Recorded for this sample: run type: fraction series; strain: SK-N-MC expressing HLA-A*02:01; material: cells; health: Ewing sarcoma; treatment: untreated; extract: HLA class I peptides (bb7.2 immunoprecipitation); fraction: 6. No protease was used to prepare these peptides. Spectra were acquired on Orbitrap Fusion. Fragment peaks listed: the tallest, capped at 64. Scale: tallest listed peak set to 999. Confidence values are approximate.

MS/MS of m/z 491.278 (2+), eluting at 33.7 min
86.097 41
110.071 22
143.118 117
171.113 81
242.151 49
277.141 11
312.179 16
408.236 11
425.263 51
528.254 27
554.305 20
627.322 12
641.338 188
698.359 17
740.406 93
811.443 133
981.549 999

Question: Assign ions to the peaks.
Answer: y3 (425.263), y4 (554.305), y5 (641.338), y6 (740.406), y7 (811.443), b2 (171.113), b3 (242.151), y3-NH3 (408.236), a2 (143.118), prec (981.549), immonium L/I (86.097), immonium H (110.071)

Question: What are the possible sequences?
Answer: GLAVSEHRL
Certainty: 95%

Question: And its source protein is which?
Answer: Prostate tumor-overexpressed gene 1 protein (PTOV1, Q86YD1), residues 80 to 88.

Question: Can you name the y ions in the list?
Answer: y3, y4, y5, y6 and y7.

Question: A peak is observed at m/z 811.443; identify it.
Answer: The peak at m/z 811.443 is assigned to y7, which represents the last 7 residues (AVSEHRL), charge 1+.